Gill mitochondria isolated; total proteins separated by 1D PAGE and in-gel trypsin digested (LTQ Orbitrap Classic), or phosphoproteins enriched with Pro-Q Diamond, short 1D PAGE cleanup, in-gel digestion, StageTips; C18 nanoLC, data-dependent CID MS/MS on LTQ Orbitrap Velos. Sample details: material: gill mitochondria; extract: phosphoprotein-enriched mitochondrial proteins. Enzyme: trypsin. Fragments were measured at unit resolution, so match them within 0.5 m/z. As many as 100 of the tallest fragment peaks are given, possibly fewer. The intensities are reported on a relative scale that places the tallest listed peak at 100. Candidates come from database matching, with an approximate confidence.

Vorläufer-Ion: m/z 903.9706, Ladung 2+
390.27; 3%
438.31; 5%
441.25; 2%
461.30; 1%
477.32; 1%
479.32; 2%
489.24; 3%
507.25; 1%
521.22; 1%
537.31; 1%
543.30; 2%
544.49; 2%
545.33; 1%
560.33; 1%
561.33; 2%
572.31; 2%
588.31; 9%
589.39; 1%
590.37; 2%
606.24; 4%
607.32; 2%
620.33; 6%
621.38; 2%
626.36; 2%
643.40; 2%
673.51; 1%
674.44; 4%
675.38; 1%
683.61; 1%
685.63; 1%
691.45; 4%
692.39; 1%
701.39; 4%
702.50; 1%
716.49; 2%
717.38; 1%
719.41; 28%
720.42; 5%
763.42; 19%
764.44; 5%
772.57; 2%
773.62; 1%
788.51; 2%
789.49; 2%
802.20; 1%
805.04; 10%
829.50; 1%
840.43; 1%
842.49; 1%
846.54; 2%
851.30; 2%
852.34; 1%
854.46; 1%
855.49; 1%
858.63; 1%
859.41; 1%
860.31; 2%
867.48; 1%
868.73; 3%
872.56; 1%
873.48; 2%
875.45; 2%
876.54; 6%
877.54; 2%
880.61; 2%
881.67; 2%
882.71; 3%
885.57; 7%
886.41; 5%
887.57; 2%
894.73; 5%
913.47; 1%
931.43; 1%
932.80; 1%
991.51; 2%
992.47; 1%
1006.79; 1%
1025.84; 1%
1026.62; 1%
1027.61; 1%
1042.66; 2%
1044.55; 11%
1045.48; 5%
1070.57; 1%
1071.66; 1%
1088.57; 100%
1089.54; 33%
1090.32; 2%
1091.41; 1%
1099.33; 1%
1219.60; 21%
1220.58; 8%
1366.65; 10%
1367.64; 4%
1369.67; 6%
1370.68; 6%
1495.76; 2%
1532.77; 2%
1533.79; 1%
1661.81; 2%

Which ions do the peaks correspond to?
1088.57 y9; 1089.54 y9 isotope; 719.41 b6; 1219.60 y10; 763.42 y6; 1044.55 b9; 805.04 y13++; 1366.65 y11; 588.31 b5; 1220.58 y10 isotope; 1369.67 b12; 876.54 y7; 1370.68 b12 isotope; 720.42 b6 isotope; 764.44 y6 isotope; 438.31 y3; 1045.48 b9 isotope; 701.39 b6-H2O; 1367.64 y11 isotope; 691.45 a6; 441.25 b4; 788.51 a7; 1532.77 b13; 877.54 y7 isotope; 1533.79 b13 isotope; 589.39 b5 isotope; 702.50 b6-H2O isotope

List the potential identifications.
VVLEFMPDLPEVYQK
ID confidence: 99%
Runners-up: -

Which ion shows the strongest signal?
It is y9 at m/z 1088.57: the last 9 residues (PDLPEVYQK), charge 1+.

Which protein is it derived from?
Endothelin-converting enzyme 1 (A0A8W8KI39), residues 407 to 421; it is shared, with other genes numbering 1.

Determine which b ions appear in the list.
b4, b5, b6, b9, b12 and b13.